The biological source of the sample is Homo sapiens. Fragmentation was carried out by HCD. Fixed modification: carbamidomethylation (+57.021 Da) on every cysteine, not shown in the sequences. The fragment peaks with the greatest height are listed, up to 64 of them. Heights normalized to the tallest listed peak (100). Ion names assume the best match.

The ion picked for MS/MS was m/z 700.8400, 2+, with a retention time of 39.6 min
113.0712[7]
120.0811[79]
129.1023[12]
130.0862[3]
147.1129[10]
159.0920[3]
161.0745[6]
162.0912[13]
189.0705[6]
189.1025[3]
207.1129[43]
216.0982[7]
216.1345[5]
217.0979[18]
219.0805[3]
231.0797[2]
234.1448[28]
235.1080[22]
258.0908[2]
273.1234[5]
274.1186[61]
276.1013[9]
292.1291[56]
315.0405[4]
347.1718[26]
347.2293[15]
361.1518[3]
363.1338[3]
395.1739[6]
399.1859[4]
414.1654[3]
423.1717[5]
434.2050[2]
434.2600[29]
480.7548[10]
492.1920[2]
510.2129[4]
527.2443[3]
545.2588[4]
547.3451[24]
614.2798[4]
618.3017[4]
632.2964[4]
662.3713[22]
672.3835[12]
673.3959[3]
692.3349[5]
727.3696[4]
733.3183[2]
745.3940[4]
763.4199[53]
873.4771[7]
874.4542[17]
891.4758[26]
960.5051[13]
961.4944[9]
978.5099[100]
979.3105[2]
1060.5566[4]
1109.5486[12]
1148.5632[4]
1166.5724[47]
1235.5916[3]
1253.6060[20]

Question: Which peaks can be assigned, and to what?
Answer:
m/z 978.51: y9
m/z 120.08: Imm-F
m/z 274.12: b3-H2O
m/z 292.13: b3
m/z 763.42: y7
m/z 1166.57: y11
m/z 207.11: a2
m/z 434.26: y4
m/z 234.14: y2
m/z 891.48: y8
m/z 547.35: y5
m/z 662.37: y6
m/z 235.11: b2
m/z 1253.61: y12
m/z 217.10: b2-H2O
m/z 874.45: y8-NH3
m/z 347.23: y3
m/z 960.51: y9-H2O
m/z 129.10: y1-H2O
m/z 1109.55: y10
m/z 147.11: y1
m/z 480.75: y9-H2O 2+
m/z 276.10: int. SGM
m/z 216.10: int. SQ
m/z 395.17: a4
m/z 161.07: int. GM-CO
m/z 189.07: int. GM
m/z 423.17: b4
m/z 216.13: y2-H2O
m/z 618.30: y12-H2O 2+
m/z 1148.56: y11-H2O
m/z 219.08: int. MS
m/z 1235.59: y12-H2O
m/z 363.13: int. SGMS
m/z 130.09: y1-NH3
m/z 258.09: int. SGM-H2O
m/z 492.19: b5-H2O

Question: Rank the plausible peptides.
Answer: FSGMSQTDLSLSK
P(correct): 99%

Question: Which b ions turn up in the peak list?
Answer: b2, b3 and b4.

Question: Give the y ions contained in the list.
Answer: y1, y2, y3, y4, y5, y6, y7, y8, y9, y10, y11 and y12.

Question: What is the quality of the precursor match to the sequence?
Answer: The error is +0.1 ppm, given a calculated m/z of 700.8399.

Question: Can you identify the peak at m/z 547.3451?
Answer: The signal at m/z 547.3451 corresponds to y5, namely the last 5 residues (LSLSK), charge 1+.